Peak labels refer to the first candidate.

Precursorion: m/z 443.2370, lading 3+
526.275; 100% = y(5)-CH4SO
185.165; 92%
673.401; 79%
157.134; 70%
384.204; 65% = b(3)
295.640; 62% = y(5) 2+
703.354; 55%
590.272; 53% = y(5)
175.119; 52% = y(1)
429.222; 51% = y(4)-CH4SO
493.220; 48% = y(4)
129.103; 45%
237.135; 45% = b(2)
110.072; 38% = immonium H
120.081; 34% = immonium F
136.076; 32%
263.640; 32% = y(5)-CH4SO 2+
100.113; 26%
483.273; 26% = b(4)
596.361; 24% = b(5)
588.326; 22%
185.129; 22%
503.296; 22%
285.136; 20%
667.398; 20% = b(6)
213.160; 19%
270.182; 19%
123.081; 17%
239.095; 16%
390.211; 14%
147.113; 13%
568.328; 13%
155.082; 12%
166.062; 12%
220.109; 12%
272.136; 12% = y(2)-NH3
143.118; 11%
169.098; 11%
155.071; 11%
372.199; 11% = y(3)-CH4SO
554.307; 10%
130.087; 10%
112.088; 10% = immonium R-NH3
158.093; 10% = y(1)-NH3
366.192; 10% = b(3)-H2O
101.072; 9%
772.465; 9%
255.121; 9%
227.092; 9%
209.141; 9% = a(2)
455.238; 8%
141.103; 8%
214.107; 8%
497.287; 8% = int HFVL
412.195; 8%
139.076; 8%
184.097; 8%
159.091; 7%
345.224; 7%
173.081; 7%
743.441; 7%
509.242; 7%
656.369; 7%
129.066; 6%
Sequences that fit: {"VHFVLAAPGM[Oxidation]NR": "almost certain"}
PTMs: oxidation on M10 | Elemental formula: C59H94N18O15S | Calculated monoisotopic mass: 1326.6867 Da | Matched intensity: 47% | Backbone bonds with an ion: 8 of 11 | From protein: Lipoprotein (NITMOv2_1527, A0A0K2GBJ4) | Residues: 123-134 | Species: Nitrospira moscoviensis | Order taken from the database: V1-H2, G9-N11
Probable co-eluting peptide: LVGILTNR [z=2] - 213.160: b(2); 270.182: b(3); 390.211: y(3); 503.296: y(4); 673.401: y(6); 772.465: y(7)

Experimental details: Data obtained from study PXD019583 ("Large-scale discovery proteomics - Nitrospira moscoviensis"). Source species: Nitrospira moscoviensis. Sample conditions: strain: M-1; genome: NZ_CP011801.1; material: cells; medium: NOB mineral salts medium with nitrite; setting: membrane bioreactor, steady state; extract: membrane protein fraction (DDM solubilised). The protease here was trypsin. The mass spectrometer was Q Exactive.